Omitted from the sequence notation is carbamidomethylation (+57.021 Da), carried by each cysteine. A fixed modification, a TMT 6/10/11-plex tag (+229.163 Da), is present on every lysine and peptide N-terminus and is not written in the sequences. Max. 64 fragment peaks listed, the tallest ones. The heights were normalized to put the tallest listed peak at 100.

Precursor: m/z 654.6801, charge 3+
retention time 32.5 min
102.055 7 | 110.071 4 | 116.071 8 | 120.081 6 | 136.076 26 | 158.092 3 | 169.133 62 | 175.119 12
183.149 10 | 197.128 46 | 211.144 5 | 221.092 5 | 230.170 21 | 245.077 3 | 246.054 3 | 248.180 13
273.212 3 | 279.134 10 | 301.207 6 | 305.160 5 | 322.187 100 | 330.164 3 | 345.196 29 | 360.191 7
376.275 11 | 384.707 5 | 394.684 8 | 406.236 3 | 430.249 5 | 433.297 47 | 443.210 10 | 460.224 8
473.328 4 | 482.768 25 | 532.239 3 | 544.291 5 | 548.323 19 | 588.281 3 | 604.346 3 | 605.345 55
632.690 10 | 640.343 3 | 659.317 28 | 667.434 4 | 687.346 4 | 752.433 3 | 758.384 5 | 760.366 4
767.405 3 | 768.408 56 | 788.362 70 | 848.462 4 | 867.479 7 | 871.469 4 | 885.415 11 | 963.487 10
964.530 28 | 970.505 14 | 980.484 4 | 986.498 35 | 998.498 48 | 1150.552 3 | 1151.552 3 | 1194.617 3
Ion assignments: 102.06 E immonium | 136.08 Y immonium | 169.13 internal-PV-28 | 183.15 internal-PL-28 | 197.13 internal-PV | 211.14 internal-PL | 221.09 internal-YG | 230.17 whole tag | 245.08 internal-DE | 273.21 a1 | 301.21 b1 | 360.19 internal-PVY | 376.28 y1 | 384.71 y5^2 | 430.25 b2 | 433.30 y2 | 482.77 y7^2 | 532.24 internal-PVYGD | 544.29 b3 | 548.32 y3 | 605.35 y4 | 659.32 b4 | 758.38 y12-17^2 | 760.37 a5 | 768.41 y5 | 788.36 b5 | 867.48 y6 | 885.42 b6 | 964.53 y7 | 970.51 a7 | 980.48 b7-18 | 998.50 b7 | 1194.62 b9
Best hit: AENDEPLPVYGDGK
Match probability: 99%
Other candidates: none
Modified residues: only the fixed ones
Formula: C81[13C]8H138N18[15N]2O29
Theoretical neutral mass: 1961.0148 Da
Share of listed intensity explained: 67%
Bonds covered: 13 of 13
From protein: dTDP-glucose 4,6-dehydratase (rfbB, A0ABX6NBG7)
Organism: Oceanidesulfovibrio marinus
Measured neutral mass: 1961.018 Da

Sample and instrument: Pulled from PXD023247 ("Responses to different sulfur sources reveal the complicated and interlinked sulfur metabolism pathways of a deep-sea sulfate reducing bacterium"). This one is from Oceanidesulfovibrio marinus. Conditions of this sample: run type: fraction series; strain: CS1; material: cells. The proteins underwent trypsin digestion. MS instrument: Q Exactive Plus | fragmentation: HCD.